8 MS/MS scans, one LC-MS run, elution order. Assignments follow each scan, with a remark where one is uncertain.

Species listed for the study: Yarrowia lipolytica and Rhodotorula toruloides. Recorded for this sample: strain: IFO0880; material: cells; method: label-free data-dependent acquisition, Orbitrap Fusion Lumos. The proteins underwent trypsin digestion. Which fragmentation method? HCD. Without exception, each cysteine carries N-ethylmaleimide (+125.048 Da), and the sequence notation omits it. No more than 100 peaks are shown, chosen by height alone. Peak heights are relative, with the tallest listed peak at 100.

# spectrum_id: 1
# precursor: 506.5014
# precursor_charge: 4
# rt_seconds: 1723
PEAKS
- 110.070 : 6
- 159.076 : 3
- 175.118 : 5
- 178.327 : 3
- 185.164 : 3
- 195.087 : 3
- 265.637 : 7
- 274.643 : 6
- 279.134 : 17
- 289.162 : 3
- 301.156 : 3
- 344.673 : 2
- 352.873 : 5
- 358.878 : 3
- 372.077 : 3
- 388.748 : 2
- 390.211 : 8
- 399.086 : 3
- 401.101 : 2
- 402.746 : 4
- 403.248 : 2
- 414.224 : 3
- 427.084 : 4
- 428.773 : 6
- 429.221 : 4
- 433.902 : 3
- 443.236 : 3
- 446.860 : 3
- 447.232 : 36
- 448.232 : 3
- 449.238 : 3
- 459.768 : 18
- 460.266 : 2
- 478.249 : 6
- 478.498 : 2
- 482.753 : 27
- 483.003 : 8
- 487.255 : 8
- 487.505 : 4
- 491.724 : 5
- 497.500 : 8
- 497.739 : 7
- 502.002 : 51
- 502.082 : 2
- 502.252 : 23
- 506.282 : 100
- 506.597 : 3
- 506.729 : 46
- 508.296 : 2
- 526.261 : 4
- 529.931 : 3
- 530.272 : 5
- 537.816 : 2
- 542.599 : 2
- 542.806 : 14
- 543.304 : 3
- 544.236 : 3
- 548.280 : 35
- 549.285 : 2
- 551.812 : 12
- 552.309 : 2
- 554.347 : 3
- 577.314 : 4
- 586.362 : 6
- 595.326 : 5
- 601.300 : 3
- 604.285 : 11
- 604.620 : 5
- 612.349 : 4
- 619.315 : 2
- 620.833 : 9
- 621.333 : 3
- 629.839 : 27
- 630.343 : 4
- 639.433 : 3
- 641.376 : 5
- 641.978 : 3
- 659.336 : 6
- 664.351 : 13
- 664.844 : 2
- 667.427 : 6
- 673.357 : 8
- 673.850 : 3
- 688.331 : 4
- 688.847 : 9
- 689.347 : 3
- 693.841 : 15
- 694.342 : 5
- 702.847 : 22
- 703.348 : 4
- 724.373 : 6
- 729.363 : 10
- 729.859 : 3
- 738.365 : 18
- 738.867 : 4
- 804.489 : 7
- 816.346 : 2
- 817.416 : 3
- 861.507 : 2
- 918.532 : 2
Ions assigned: nothing assigned
ID: none found
Measured neutral mass: 2021.976 Da

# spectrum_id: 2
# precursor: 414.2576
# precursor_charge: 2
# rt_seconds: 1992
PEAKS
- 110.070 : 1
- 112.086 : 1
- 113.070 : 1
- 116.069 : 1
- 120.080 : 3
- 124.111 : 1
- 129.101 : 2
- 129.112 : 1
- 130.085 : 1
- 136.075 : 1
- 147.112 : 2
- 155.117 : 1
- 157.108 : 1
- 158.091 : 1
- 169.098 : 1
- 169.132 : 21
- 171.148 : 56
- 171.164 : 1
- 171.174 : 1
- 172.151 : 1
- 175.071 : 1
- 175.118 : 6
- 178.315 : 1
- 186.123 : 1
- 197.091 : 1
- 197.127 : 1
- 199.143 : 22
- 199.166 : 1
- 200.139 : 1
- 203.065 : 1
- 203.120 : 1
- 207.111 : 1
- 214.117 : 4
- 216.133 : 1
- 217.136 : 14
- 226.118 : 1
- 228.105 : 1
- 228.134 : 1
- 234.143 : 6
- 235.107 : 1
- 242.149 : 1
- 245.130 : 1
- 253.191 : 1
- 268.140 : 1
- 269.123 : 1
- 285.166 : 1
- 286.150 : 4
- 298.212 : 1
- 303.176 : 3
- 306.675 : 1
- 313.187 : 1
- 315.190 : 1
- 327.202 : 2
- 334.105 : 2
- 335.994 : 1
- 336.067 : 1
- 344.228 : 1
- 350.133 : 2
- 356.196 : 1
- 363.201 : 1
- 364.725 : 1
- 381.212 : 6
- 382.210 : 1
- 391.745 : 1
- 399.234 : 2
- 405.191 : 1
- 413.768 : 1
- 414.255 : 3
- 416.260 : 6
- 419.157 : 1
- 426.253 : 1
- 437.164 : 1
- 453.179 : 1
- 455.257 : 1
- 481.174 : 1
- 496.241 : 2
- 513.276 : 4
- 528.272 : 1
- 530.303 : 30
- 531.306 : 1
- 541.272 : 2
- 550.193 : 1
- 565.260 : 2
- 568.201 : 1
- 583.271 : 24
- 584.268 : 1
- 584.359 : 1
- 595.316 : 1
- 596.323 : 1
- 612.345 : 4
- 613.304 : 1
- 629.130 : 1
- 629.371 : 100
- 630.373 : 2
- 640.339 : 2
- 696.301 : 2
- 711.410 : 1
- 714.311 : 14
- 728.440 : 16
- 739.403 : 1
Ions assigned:
* 175.118 = y1
* 303.176 = y2
* 416.260 = y3
* 530.303 = y4
* 629.371 = y5
* 315.190 = y5^2+
* 728.440 = y6
* 364.725 = y6^2+
* 199.143 = b2
* 298.212 = b3
* 157.108 = y1-18
* 158.091 = y1-17
* 285.166 = y2-18
* 286.150 = y2-17
* 399.234 = y3-17
* 513.276 = y4-17
* 612.345 = y5-17
* 306.675 = y5-17^2+
* 711.410 = y6-17
* 171.148 = a2
* 414.255 = precursor^2+
* 186.123 = int VN-28
* 200.139 = int NI-28
* 214.117 = int VN
* 228.134 = int NI
* 242.149 = int IQ
* 313.187 = int VVN
* 327.202 = int VNI
* 455.257 = int VNIQ
* 112.086 = Imm-R-17
* 129.112 = Imm-R
* 172.151 = a2 isotope
* 531.306 = y4 isotope
* 630.373 = y5 isotope
ID: VVVNIQR
Confidence: high, 99%
Measured neutral mass: 826.501 Da
Order not shown by the fragments: none

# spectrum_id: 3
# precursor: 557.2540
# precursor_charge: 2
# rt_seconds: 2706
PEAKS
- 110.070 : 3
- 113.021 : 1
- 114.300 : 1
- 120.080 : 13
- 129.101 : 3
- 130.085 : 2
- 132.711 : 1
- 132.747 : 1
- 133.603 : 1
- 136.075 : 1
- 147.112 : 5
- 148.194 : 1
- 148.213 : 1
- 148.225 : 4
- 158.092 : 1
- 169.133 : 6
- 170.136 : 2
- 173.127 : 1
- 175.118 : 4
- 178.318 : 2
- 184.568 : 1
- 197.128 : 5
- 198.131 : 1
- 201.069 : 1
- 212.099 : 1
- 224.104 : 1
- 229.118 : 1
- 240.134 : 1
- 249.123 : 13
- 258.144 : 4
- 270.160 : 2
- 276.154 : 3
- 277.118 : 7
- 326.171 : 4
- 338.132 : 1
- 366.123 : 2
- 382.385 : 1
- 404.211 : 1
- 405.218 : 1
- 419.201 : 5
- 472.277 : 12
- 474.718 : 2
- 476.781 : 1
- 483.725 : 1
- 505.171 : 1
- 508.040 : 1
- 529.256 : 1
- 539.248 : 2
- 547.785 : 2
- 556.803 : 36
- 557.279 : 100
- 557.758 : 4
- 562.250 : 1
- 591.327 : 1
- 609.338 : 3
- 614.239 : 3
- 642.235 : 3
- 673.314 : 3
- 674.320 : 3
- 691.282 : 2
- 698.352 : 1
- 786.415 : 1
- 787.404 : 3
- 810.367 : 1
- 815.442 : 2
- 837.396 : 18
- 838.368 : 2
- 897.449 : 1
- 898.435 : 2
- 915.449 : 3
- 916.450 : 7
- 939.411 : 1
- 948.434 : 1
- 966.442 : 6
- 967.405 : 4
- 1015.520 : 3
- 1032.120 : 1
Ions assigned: nothing assigned
ID: no peptide assigned
Measured neutral mass: 1112.493 Da

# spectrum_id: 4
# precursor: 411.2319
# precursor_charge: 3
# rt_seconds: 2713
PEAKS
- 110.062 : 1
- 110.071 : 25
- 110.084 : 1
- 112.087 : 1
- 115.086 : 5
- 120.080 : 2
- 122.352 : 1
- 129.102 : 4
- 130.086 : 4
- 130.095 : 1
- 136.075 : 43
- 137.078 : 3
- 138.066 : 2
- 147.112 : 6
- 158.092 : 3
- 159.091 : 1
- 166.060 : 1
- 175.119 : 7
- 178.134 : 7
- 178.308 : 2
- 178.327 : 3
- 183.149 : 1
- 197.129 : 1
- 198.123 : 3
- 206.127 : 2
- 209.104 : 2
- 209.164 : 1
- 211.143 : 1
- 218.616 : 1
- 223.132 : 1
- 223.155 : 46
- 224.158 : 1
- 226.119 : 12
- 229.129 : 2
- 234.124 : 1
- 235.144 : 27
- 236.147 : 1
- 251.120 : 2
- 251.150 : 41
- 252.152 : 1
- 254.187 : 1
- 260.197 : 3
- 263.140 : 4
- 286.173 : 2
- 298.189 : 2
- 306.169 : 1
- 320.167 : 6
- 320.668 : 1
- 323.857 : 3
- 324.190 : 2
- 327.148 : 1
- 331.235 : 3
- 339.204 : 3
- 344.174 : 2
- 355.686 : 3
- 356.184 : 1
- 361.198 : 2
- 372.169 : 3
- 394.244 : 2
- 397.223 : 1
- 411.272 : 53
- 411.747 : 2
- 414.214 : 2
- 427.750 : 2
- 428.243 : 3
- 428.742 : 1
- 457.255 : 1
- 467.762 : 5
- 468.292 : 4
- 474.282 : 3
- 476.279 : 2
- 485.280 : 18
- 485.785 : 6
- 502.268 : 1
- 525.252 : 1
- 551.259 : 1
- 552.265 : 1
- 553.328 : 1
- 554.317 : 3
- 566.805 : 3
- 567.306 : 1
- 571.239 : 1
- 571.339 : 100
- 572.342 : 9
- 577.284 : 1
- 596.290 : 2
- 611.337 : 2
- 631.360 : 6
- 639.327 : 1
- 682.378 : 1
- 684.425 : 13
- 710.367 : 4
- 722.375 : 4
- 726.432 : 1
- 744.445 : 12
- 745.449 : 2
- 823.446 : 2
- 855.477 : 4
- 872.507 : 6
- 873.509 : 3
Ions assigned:
* 147.112 = y1
* 260.197 = y2
* 331.235 = y3
* 468.292 = y4
* 631.360 = y5
* 744.445 = y6
* 872.507 = y7
* 485.280 = y8^2+
* 323.857 = y8^3+
* 566.805 = y9^2+
* 263.140 = b2
* 129.102 = y1-18
* 130.086 = y1-17
* 855.477 = y7-17
* 428.243 = y7-17^2+
* 235.144 = a2
* 339.204 = int PQI
* 372.169 = int YHA
* 414.214 = int IYH
* 502.268 = int YPQI
* 639.327 = int PQIYH
* 710.367 = int PQIYHA
* 110.071 = Imm-H
* 136.075 = Imm-Y
* 137.078 = Imm-Y isotope
* 236.147 = a2 isotope
* 324.190 = y8^3+ isotope
* 428.742 = y7-17^2+ isotope
* 485.785 = y8^2+ isotope
* 567.306 = y9^2+ isotope
* 745.449 = y6 isotope
* 873.509 = y7 isotope
ID: VYPQIYHALK
Confidence: high, 99%
Measured neutral mass: 1230.674 Da
Order not shown by the fragments: none

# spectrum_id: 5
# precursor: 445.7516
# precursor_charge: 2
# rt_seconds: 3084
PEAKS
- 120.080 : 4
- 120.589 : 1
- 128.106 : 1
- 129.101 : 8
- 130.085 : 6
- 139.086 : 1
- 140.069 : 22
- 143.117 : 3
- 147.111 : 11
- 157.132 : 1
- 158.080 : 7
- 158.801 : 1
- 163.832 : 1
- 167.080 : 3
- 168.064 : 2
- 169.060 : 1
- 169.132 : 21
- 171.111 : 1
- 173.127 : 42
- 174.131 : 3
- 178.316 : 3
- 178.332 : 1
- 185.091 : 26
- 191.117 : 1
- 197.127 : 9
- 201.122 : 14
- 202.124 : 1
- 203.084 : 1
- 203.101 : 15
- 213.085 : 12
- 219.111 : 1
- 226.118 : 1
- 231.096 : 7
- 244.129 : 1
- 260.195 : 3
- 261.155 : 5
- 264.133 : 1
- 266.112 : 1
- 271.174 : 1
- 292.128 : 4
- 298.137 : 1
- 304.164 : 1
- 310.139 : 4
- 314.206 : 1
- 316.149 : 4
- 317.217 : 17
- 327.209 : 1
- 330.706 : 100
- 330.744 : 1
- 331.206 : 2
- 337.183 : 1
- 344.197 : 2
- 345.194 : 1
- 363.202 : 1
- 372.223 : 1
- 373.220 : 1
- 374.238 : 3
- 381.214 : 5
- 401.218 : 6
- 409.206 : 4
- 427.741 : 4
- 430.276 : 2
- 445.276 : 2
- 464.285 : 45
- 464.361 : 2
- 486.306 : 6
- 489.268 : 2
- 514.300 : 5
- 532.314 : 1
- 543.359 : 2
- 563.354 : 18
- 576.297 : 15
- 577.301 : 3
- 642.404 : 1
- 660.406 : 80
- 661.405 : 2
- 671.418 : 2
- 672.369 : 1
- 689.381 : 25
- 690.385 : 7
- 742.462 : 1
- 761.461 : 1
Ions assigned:
* 147.111 = y1
* 260.195 = y2
* 317.217 = y3
* 464.285 = y4
* 563.354 = y5
* 660.406 = y6
* 330.706 = y6^2+
* 761.461 = y7
* 231.096 = b2
* 129.101 = y1-18
* 130.085 = y1-17
* 372.223 = y7-18^2+
* 213.085 = b2-18
* 310.139 = b3-18
* 409.206 = b4-18
* 203.101 = a2
* 143.117 = int GL-28
* 169.132 = int PV-28
* 171.111 = int GL
* 197.127 = int PV
* 304.164 = int VFG
* 344.197 = int PVF
* 401.218 = int PVFG
* 514.300 = int PVFGL
* 120.080 = Imm-F
* 331.206 = y6^2+ isotope
* 661.405 = y6 isotope
ID: ETPVFGLK
Confidence: high, 99%
Measured neutral mass: 889.489 Da
Order not shown by the fragments: none

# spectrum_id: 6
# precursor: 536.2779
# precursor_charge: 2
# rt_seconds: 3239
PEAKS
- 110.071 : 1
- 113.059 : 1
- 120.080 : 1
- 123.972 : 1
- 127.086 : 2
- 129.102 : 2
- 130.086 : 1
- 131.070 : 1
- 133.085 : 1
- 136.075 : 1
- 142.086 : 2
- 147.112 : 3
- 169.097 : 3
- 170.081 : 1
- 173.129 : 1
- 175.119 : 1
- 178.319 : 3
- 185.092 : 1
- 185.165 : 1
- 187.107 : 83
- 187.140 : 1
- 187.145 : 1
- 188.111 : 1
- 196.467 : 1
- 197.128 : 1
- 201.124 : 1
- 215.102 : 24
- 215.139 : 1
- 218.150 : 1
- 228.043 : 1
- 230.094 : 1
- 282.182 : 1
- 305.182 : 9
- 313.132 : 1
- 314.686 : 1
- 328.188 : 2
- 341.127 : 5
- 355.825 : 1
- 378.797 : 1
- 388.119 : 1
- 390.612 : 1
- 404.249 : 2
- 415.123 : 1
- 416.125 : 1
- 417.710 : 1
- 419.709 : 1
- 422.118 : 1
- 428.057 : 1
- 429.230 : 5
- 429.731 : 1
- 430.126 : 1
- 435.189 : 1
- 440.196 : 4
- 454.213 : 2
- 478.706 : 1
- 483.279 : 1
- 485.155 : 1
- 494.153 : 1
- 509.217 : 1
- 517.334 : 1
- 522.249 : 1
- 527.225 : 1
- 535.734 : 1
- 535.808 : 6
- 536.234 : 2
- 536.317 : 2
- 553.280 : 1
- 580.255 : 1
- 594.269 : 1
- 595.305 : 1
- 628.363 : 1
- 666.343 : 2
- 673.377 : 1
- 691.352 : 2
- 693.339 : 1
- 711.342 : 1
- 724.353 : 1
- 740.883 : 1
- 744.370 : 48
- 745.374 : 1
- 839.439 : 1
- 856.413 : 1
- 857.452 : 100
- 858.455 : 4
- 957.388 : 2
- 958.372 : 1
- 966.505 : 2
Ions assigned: nothing assigned
ID: no peptide assigned
Measured neutral mass: 1070.541 Da

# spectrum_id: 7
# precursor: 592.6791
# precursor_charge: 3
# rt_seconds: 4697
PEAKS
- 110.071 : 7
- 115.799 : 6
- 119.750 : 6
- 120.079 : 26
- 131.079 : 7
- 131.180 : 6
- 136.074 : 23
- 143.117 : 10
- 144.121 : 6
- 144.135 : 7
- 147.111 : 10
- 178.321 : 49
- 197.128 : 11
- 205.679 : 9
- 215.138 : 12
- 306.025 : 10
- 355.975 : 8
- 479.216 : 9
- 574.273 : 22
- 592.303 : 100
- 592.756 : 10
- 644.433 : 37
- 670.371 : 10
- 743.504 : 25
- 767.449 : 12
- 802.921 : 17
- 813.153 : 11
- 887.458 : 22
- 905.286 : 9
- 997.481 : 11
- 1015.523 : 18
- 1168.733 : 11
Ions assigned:
* 147.111 = y1
* 644.433 = y6
* 743.504 = y7
* 1168.733 = y11
* 767.449 = y14^2+
* 887.458 = b8-18
* 1015.523 = b9-18
* 215.138 = a2
* 110.071 = Imm-H
ID: ELEVHPSLQVSAILLK
Confidence: fairly high, 90%
Measured neutral mass: 1775.015 Da
Order not shown by the fragments: E1-L2, E3-H5, P6-Q9, S11-L15

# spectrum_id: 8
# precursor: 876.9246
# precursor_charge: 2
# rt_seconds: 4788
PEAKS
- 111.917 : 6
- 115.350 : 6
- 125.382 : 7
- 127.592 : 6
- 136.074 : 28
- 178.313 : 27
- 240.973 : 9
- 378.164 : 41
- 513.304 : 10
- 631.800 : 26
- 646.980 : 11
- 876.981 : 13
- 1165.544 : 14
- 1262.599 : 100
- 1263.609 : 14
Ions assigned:
* 1165.544 = y10
* 1262.599 = y11
* 631.800 = y11^2+
* 378.164 = b3
* 136.074 = Imm-Y
* 1263.609 = y11 isotope
ID: VDYLPADFTDNDLVR
Confidence: low, 60%
Measured neutral mass: 1751.835 Da